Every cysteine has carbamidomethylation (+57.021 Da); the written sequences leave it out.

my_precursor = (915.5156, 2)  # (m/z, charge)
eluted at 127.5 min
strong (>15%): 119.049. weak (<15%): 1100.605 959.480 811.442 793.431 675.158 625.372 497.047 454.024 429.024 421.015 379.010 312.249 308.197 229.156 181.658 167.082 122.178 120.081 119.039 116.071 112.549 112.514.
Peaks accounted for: y1 +P (116.071), y2 +L (229.156), y8 (811.442), b6 (625.372), y8-H2O (793.431), imm. F (120.081)
Candidates:
1. GFLPPLPPISPPGFPSLP - 0.60
2. none of these - 0.40
Precursor neutral mass: 1829.017 Da

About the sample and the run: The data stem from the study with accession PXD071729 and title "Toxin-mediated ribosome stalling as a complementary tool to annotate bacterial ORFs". The sample was sourced from Mycobacterium tuberculosis H37Rv. Protease for the digest: trypsin. The instrument was Orbitrap Eclipse.